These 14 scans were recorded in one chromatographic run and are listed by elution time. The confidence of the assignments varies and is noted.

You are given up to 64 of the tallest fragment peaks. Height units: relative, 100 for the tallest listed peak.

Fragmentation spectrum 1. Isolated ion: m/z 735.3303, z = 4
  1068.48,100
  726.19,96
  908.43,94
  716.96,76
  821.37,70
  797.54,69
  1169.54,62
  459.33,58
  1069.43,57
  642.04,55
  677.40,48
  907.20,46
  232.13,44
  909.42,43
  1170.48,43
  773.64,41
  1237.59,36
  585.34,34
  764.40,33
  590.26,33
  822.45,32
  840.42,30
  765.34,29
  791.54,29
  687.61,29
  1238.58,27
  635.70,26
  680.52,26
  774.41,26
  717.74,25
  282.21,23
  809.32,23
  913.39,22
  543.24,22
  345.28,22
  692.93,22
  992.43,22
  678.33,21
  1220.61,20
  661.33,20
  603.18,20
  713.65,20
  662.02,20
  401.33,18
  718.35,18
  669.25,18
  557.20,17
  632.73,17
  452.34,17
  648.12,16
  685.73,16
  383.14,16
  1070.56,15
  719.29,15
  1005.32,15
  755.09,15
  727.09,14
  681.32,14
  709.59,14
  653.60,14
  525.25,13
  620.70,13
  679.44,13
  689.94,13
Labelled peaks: 992.43 (y9) | 1220.61 (y11) | 661.33 (y12^2+) | 718.35 (b6) | 809.32 (b14^2+) | 726.19 (b19^3+)
Leading candidate: SHRSYSC(+57.02)Q(+0.98)VTHEGSTVEKTVAPTEC(+57.02)S
Certainty: toss-up
Also possible: SHRSYSC(+57.02)QVTHEGSTVEKTVAPTEC(+57.02)S isolated at M+1 (long shot)
The 1 Da shift has two readings: isotope or deamidation.
Neutral mass: 2937.292 Da

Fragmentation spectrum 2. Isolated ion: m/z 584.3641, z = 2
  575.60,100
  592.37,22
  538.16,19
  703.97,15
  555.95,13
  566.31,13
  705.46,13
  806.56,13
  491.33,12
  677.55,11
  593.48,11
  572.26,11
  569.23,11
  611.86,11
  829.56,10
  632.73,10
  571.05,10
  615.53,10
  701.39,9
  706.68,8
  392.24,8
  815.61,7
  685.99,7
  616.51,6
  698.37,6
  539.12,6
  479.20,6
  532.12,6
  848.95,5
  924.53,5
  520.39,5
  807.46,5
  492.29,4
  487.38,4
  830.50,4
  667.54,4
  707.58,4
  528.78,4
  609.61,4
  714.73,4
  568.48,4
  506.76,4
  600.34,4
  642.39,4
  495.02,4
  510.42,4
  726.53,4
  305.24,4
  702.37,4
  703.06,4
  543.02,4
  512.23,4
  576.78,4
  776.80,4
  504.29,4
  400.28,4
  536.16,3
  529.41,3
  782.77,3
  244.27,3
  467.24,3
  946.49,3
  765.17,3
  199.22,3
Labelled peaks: 244.27 (y2) | 400.28 (y3) | 487.38 (y4) | 600.34 (y5) | 701.39 (y6) | 829.56 (y7) | 467.24 (b4) | 568.48 (b5) | 924.53 (b8) | 575.60 (precursor-H2O^2+) | 702.37 (y6 M+1) | 830.50 (y7 M+1)
Leading candidate: PLKQTISRPK
Certainty: near certain
Elemental formula: C52H94N16O14 | Theoretical neutral mass: 1166.7135 Da | Share of listed intensity explained: 29% | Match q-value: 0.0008 | Neutral mass: 1166.714 Da

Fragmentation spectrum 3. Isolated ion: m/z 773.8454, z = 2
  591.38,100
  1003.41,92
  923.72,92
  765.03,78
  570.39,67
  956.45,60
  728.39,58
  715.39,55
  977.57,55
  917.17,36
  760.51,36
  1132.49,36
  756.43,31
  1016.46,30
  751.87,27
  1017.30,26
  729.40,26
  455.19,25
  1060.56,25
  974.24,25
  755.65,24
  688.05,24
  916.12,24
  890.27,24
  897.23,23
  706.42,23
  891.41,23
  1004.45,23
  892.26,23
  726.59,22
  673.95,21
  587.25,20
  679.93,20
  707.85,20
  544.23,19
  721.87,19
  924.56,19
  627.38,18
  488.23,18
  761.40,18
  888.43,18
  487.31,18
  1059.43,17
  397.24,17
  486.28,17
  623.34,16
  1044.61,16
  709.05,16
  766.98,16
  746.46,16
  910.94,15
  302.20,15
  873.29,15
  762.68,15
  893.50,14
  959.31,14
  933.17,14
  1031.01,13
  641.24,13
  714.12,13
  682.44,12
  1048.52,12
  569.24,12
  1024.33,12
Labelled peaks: 487.31 (y4) | 728.39 (y7) | 888.43 (y8) | 1003.41 (y9) | 1132.49 (y10) | 623.34 (y11^2+) | 673.95 (y12^2+) | 302.20 (b3) | 1060.56 (b10) | 397.24 (b4-H2O) | 641.24 (b6-H2O) | 544.23 (b5 or y5) | 765.03 (precursor-H2O^2+) | 729.40 (y7 M+1) | 1004.45 (y9 M+1)
Leading candidate: EATLQ(+0.98)DC(+57.02)PSGPWGK
Certainty: near certain
Elemental formula: C66H99N17O24S | Theoretical neutral mass: 1545.6770 Da | Share of listed intensity explained: 27% | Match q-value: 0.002 | Neutral mass: 1545.676 Da

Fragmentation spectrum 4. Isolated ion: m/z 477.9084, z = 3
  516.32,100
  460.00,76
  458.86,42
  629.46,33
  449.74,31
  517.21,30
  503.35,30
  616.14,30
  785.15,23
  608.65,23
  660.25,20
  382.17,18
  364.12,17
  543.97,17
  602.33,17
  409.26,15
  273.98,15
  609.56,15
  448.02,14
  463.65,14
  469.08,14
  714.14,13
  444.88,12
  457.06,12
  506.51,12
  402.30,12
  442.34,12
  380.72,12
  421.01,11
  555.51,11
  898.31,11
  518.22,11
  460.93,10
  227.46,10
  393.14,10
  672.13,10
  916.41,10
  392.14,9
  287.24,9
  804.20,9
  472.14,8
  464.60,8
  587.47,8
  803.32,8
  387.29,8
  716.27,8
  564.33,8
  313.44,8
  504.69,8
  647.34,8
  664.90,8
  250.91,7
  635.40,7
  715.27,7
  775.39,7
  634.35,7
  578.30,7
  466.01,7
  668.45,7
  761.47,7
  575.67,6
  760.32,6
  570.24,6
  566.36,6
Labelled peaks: 647.34 (y7) | 803.32 (y8) | 402.30 (y8^2+) | 916.41 (y9) | 458.86 (y9^2+) | 516.32 (b5) | 629.46 (b6) | 564.33 (b11^2+) | 634.35 (b13-H2O^2+) | 393.14 (b7^2+ or y8-H2O^2+) | 472.14 (precursor-H2O^3+) | 517.21 (b5 M+1)
Leading candidate: DVDN(+0.98)ALRAVGDASK
Certainty: likely
Neutral mass: 1430.703 Da

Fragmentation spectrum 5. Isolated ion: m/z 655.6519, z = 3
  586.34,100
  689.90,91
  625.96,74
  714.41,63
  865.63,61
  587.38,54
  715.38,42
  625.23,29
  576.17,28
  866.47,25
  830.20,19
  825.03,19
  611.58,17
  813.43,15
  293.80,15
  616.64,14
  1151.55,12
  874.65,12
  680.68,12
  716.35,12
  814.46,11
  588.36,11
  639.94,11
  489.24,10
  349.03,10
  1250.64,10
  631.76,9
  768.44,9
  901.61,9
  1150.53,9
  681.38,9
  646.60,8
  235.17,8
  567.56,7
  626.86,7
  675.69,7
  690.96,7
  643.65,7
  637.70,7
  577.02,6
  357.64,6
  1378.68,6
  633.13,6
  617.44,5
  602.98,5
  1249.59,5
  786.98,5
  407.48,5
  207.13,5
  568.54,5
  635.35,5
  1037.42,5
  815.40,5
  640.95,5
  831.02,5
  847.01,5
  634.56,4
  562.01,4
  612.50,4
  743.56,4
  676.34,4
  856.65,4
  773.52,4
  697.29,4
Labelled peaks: 489.24 (y5) | 586.34 (y6) | 293.80 (y6^2+) | 715.38 (y7) | 567.56 (y11^2+) | 1249.59 (b11) | 1378.68 (b12) | 830.20 (b15^2+) | 697.29 (y7-H2O) | 813.43 (b7-H2O) | 625.23 (b11^2+ or y12^2+)
Leading candidate: STRLEEDAMESEPLAGTK isolated at M+1
Certainty: very likely
Elemental formula: C80H134N22O33S | Theoretical neutral mass: 1962.9204 Da | Share of listed intensity explained: 25% | Neutral mass: 1963.934 Da (M+1 peak)

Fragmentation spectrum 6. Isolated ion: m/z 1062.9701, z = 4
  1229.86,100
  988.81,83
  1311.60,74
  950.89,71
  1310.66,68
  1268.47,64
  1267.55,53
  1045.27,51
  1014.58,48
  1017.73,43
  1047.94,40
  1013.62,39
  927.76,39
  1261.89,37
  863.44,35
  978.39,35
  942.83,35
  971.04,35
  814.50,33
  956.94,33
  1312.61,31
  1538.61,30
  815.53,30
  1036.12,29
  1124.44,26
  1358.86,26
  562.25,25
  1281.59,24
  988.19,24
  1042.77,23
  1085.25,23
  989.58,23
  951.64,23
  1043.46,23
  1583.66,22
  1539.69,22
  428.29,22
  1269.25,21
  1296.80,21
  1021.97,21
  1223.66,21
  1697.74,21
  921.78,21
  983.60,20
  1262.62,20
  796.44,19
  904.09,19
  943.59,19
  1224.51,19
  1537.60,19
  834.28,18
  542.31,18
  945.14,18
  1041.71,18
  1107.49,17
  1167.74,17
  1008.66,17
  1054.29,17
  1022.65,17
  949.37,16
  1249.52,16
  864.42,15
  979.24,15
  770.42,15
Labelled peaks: 1268.47 (y10) | 770.42 (y13^2+) | 863.44 (y15^2+) | 1261.89 (b24^2+) | 949.37 (b9-NH3) | 1167.74 (b22-H2O^2+)
Leading candidate: EENGAVKTHTNISESHPNATFSAVGEASIC(+57.02)EDDDWSGER isolated at M+2
Certainty: long shot
Also possible: EEN(+0.98)GAVKTHTNISESHPNATFSAVGEASIC(+57.02)EDDDWSGER isolated at M+1 (long shot)
The 1 Da shift has two readings: isotope or deamidation.
Neutral mass: 4247.851 Da (M+2 peak)

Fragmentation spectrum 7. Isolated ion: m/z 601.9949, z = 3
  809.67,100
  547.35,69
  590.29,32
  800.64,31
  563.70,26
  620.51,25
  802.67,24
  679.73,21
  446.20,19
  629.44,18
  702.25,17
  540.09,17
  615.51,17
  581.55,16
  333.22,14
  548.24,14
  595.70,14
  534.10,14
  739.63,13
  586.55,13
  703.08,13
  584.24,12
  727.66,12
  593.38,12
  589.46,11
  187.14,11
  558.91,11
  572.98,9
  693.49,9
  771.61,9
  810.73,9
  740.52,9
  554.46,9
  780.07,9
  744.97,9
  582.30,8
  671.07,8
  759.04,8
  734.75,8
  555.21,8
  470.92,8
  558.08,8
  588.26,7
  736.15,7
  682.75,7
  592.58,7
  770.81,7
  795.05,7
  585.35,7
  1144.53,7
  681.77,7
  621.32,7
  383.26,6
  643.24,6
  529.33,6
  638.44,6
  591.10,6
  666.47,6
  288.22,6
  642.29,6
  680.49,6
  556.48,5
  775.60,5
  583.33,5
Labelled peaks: 333.22 (y3) | 446.20 (y4) | 547.35 (y5) | 638.44 (y11^2+) | 702.25 (y12^2+) | 759.04 (y13^2+) | 809.67 (y14^2+) | 540.09 (y14^3+) | 187.14 (b2) | 288.22 (b3) | 1144.53 (b10) | 679.73 (b12^2+) | 780.07 (b14^2+) | 693.49 (y12-H2O^2+) | 800.64 (y14-H2O^2+) | 383.26 (b4-H2O) | 620.51 (b11-H2O^2+) | 671.07 (b12-H2O^2+) | 727.66 (b13-H2O^2+) | 572.98 (b10^2+ or y10-H2O^2+) | 629.44 (b11^2+ or y11-H2O^2+) | 548.24 (y5 M+1)
Leading candidate: SVTLQIYN(+0.98)HSLTLSAR
Certainty: very likely
Elemental formula: C79H130N22O26 | Theoretical neutral mass: 1802.9527 Da | Share of listed intensity explained: 51% | Neutral mass: 1802.963 Da

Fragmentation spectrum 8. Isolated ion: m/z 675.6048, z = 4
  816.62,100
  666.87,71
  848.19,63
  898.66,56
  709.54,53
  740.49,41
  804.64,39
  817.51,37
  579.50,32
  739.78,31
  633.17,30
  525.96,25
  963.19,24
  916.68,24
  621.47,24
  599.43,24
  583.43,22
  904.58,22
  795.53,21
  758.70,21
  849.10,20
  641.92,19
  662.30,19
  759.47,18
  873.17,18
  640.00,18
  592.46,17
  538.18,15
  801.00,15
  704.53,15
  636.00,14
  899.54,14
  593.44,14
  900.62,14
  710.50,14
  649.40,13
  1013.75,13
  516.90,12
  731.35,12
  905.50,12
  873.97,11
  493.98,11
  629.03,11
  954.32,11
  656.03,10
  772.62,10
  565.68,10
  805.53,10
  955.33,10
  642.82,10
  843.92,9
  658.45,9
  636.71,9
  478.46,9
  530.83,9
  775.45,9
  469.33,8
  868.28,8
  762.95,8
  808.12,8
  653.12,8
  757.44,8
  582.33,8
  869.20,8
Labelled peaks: 538.18 (y4) | 704.53 (y11^2+) | 739.78 (y12^2+) | 804.64 (y13^2+) | 848.19 (y14^2+) | 898.66 (y15^2+) | 963.19 (y16^2+) | 1013.75 (y17^2+) | 757.44 (b7-NH3)
Leading candidate: GLKFNLTETSEAEIHQSFQHLLR isolated at M+1
Certainty: toss-up
Also possible: GLKFN(+0.98)LTETSEAEIHQSFQHLLR (long shot)
The 1 Da shift has two readings: isotope or deamidation.
Neutral mass: 2698.390 Da (M+1 peak)

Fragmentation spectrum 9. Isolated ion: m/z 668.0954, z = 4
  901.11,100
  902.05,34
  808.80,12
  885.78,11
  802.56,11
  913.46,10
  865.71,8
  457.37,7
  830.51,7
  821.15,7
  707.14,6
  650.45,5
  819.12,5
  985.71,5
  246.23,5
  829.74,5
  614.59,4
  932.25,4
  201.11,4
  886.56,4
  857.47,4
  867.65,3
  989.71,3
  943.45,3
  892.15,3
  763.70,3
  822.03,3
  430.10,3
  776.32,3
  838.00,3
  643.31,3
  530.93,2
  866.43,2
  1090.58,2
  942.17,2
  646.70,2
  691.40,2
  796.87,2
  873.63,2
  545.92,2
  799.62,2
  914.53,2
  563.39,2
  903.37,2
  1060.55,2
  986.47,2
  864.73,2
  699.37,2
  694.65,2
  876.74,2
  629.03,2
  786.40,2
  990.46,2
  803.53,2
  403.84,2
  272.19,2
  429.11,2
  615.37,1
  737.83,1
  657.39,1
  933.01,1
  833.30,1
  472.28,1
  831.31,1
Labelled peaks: 246.23 (y2) | 691.40 (y6) | 650.45 (y11^2+) | 707.14 (y12^2+) | 763.70 (y13^2+) | 821.15 (y14^2+) | 885.78 (y15^2+) | 942.17 (y16^2+) | 985.71 (y17^2+) | 867.65 (b15^2+) | 932.25 (b16^2+) | 989.71 (b17^2+) | 802.56 (b21-H2O^3+) | 808.80 (b21^3+ or b14-H2O^2+)
Leading candidate: VDKDLQSLEDILHQVEN(+0.98)KTSEVK isolated at M+1
Certainty: likely
Also possible: VDKDLQSLEDILHQ(+0.98)VEN(+0.98)KTSEVK (long shot); VDKDLQSLEDILHQ(+0.98)VENKTSEVK isolated at M+1 (long shot)
The 1 Da shift has two readings: isotope or deamidation.
Neutral mass: 2668.352 Da (M+1 peak)

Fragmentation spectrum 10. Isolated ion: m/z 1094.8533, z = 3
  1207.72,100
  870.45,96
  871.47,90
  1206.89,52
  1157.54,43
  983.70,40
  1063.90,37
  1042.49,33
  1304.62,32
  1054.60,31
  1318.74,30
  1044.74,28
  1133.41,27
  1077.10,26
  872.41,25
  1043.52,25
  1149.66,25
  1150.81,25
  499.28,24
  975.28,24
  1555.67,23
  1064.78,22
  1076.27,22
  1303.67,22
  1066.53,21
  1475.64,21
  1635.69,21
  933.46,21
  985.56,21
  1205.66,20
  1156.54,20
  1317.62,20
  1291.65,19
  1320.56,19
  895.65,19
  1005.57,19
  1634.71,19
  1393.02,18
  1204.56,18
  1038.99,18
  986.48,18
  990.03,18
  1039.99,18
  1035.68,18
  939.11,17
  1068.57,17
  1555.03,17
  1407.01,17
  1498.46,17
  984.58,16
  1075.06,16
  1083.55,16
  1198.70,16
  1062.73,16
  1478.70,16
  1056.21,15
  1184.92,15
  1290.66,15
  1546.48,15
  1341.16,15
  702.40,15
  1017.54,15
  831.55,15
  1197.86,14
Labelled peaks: 702.40 (y6) | 870.45 (y8) | 985.56 (y9) | 1042.49 (y10) | 1157.54 (y11) | 1304.62 (y12) | 1475.64 (y14) | 1635.69 (y15) | 983.70 (y18^2+) | 499.28 (b5) | 933.46 (b9) | 1204.56 (b12) | 1317.62 (b13) | 990.03 (b19^2+) | 1063.90 (b20^2+) | 1149.66 (b22^2+) | 1206.89 (b23^2+) | 1498.46 (b29^2+) | 1555.03 (b30^2+) | 895.65 (b17-H2O^2+) | 1054.60 (b20-H2O^2+) | 1043.52 (y10 M+1)
Leading candidate: VTAKVPSSYAEALC(+57.02)GLC(+57.02)GNFN(+0.98)GDPADDLALR
Certainty: very likely
Elemental formula: C140H220N38O49S2 | Theoretical neutral mass: 3281.5333 Da | Share of listed intensity explained: 40% | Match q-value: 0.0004 | Neutral mass: 3281.538 Da

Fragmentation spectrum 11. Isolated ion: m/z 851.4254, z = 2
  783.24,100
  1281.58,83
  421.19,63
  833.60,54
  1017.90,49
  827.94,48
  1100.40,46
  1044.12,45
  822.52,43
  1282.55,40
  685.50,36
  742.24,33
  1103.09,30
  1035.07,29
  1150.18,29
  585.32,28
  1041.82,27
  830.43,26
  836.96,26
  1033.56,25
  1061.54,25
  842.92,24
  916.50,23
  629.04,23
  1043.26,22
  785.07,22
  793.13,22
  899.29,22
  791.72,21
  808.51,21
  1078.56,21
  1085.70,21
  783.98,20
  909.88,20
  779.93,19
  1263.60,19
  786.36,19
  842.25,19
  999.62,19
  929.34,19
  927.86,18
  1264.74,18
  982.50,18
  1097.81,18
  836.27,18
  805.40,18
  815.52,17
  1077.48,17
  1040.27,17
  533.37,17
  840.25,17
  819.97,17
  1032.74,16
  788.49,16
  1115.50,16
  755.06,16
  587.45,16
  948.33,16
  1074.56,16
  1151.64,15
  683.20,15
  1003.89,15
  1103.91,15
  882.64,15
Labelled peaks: 421.19 (y4) | 685.50 (y6) | 786.36 (y7) | 899.29 (y8) | 1115.50 (y10) | 587.45 (b5) | 916.50 (b8) | 1281.58 (b11) | 999.62 (b9-H2O) | 1263.60 (b11-H2O) | 1264.74 (b11-H2O M+1) | 1282.55 (b11 M+1)
Leading candidate: LTC(+57.02)LVTDLTTYDSVT
Certainty: toss-up
Neutral mass: 1700.836 Da

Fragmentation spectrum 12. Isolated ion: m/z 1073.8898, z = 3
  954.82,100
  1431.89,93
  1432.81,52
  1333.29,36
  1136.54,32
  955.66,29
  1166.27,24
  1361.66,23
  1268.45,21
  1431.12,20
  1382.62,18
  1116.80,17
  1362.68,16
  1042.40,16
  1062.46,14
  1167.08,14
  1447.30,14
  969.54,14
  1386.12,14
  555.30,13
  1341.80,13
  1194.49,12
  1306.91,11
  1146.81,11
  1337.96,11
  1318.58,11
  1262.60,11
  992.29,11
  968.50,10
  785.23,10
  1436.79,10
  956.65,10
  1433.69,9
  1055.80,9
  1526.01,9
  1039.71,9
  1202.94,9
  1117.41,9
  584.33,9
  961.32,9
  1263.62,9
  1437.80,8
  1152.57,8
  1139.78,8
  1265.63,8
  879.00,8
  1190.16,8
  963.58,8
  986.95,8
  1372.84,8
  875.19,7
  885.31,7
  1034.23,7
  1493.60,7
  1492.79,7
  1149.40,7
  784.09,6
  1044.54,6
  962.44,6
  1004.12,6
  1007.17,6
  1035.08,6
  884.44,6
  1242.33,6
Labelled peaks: 968.50 (y8) | 1039.71 (y9) | 1136.54 (y10) | 1265.63 (y11) | 1117.41 (y20^2+) | 1152.57 (y21^2+) | 1333.29 (y24^2+) | 1382.62 (y25^2+) | 1447.30 (y26^2+) | 555.30 (b6) | 1042.40 (b20^2+) | 1166.27 (b23-H2O^2+)
Leading candidate: APSAEVEMTAYVILAHVTAQ(+0.98)PAPNPEDLKR
Certainty: very likely
Elemental formula: C142H227N37O46S | Theoretical neutral mass: 3218.6282 Da | Share of listed intensity explained: 21% | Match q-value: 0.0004 | Neutral mass: 3218.648 Da

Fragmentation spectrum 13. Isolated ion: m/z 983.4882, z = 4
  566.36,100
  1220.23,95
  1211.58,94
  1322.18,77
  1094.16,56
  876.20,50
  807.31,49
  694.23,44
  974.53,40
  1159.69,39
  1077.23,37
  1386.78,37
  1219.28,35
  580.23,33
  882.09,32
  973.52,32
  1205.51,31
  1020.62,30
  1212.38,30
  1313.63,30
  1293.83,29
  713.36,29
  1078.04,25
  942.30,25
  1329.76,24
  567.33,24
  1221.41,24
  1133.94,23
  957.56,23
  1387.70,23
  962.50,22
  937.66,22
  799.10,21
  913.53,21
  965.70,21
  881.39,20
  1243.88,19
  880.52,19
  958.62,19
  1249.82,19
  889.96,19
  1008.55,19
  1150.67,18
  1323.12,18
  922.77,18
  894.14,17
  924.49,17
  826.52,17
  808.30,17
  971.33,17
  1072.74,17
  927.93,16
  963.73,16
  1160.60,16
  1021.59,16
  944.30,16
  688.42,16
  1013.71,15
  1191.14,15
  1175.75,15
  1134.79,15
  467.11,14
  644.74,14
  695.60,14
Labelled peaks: 1020.62 (y17^2+) | 1077.23 (y18^2+) | 1220.23 (y21^2+) | 1293.83 (y22^2+) | 1322.18 (y23^2+) | 957.56 (y25^3+) | 688.42 (b7) | 1175.75 (b11) | 889.96 (b17^2+) | 880.52 (b9-H2O) | 937.66 (b18-H2O^2+) | 882.09 (y23^3+ or y15^2+)
Leading candidate: NAIGGKFPLYNLGFGN(+0.98)NLNYNFLENMALENHGFAR
Certainty: long shot
Also possible: NAIGGKFPLYNLGFGNN(+0.98)LNYNFLENMALENHGFAR (long shot); NAIGGKFPLYNLGFGNNLNYNFLENMALENHGFAR isolated at M+1 (long shot); NAIGGKFPLYNLGFGNNLNYNFLENMALEN(+0.98)HGFAR (long shot)
Neutral mass: 3929.924 Da

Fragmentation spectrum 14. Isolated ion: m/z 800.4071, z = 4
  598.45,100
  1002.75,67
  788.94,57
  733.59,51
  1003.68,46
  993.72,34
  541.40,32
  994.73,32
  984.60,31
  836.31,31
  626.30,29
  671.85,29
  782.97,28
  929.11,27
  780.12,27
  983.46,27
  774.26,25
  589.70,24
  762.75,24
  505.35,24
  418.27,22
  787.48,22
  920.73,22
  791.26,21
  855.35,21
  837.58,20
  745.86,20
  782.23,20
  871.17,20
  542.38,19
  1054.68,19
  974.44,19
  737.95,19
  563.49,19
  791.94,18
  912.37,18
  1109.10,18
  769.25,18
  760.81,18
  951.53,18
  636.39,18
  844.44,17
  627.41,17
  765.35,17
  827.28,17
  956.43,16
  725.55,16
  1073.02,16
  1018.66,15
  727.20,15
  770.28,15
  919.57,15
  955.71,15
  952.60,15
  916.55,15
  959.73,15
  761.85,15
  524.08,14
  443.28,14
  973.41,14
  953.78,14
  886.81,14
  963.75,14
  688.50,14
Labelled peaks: 418.27 (y4) | 505.35 (y5) | 765.35 (y7) | 836.31 (y8) | 983.46 (y9) | 1054.68 (y10) | 855.35 (y17^2+) | 929.11 (y18^2+) | 1002.75 (y19^2+) | 598.45 (b11^2+) | 671.85 (b12^2+) | 788.94 (b14^2+) | 837.58 (b15^2+) | 886.81 (b16^2+) | 1073.02 (b20^2+)
Leading candidate: QLAHQSN(+0.98)STNIFFSPVSIATAFAM(+15.99)LSLGTK
Certainty: long shot
Also possible: QLAHQ(+0.98)SNSTNIFFSPVSIATAFAM(+15.99)LSLGTK (long shot); QLAHQSNSTN(+0.98)IFFSPVSIATAFAM(+15.99)LSLGTK (long shot); Q(+0.98)LAHQSNSTNIFFSPVSIATAFAM(+15.99)LSLGTK (long shot)
These differ only in where the modification sits.
Neutral mass: 3197.599 Da

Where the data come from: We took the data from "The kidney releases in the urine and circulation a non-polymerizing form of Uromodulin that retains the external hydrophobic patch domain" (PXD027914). organism=Homo sapiens. The proteins had been digested by trypsin. The data were collected using CID fragmentation. Fragment m/z values are accurate only to about 0.5.